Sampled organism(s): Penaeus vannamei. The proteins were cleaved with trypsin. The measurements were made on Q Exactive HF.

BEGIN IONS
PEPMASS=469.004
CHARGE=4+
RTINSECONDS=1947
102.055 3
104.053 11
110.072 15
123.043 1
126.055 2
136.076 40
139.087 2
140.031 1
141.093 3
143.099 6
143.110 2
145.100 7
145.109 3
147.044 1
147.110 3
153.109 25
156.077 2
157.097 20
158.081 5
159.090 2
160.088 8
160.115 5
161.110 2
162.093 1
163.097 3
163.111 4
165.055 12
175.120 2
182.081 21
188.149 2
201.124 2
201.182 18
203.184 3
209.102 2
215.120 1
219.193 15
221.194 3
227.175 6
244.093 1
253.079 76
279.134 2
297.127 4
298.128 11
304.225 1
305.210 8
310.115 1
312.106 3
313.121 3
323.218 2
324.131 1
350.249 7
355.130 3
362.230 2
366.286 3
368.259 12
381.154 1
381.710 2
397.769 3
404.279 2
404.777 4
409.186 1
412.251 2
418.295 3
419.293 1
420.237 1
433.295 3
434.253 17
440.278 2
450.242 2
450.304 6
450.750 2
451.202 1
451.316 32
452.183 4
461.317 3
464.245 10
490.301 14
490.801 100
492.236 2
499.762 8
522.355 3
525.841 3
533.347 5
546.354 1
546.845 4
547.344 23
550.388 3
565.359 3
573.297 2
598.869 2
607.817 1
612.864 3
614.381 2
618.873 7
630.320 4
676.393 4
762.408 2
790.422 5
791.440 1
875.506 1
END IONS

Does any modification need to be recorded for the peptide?
Yes, it has an iTRAQ 8-plex tag on the N-terminus and an iTRAQ 8-plex tag on K11.

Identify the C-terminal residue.
Lysine [K].

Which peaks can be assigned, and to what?
immonium E at 102.06; immonium H at 110.07; immonium Y at 136.08; int. GAD at 244.09; intact tag at 305.21; int. ADH at 324.13; int. GADH at 381.15; b1 at 434.25; y1 at 451.32; b6++ at 464.25; b7++ at 499.76; b2 at 547.34; b8++ at 573.30; y2 at 614.38; b9++ at 630.32; b5 at 790.42

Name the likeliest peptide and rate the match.
[+304.2054]-ELGADHAFNYK[+304.2054]
Match confidence: 95%

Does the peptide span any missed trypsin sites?
None were missed.